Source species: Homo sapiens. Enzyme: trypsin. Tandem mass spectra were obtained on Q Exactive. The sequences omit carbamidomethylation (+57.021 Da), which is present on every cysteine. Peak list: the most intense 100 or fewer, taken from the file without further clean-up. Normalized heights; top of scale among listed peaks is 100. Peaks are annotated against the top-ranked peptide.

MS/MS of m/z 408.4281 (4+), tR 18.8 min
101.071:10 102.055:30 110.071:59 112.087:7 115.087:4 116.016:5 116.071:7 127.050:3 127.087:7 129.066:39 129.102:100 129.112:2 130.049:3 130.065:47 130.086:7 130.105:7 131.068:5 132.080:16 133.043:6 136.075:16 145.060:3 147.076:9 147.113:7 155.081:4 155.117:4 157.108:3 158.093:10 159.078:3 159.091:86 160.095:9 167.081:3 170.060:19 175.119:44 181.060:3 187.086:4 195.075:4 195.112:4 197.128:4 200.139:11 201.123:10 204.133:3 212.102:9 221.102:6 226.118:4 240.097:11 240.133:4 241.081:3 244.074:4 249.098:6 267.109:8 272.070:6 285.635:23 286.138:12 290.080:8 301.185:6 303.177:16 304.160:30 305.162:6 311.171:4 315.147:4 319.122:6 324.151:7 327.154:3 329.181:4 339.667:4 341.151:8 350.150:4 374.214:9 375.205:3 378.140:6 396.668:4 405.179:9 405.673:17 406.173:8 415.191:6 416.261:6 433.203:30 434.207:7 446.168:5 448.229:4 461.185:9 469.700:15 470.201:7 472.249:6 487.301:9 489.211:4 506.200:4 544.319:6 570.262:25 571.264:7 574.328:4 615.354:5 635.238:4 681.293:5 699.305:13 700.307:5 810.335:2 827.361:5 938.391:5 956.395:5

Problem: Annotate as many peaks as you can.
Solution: 175.119 y1 +R, 304.160 y2 +E, 433.203 y3 +E, 570.262 y4 +H, 285.635 y4++, 699.305 y5 +E, 827.361 y6 +Q, 200.139 b2 +AK, 329.181 b3 +E, 489.211 b4 +C, 157.108 y1-H2O, 158.093 y1-NH3, 415.191 y3-H2O, 681.293 y5-H2O, 341.151 y5-H2O++, 810.335 y6-NH3, 405.179 y6-H2O++, 405.673 y6-NH3++, 938.391 y7-H2O, 469.700 y7-H2O++, 311.171 b3-H2O, 301.185 a3, 249.098 internal-EH-H2O, 267.109 internal-EH, 272.070 internal-EC-H2O, 290.080 internal-EC, 101.071 immonium Q, 102.055 immonium E, 110.071 immonium H, 112.087 immonium R-NH3, 129.112 immonium R, 133.043 immonium C(cam), 159.091 immonium W, 160.095 immonium W M+1, 286.138 y4++ M+1, 305.162 y2 M+1, 406.173 y6-NH3++ M+1, 434.207 y3 M+1, 470.201 y7-H2O++ M+1, 571.264 y4 M+1, 700.307 y5 M+1

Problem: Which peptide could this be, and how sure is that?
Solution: AKECWEQEHEER
Confidence: confident, 99%
Further peaks fit a co-eluting peptide: NGDKGHAGLAGAR (3+), giving 303.177 y3, 374.214 y4, 544.319 y6, 615.354 y7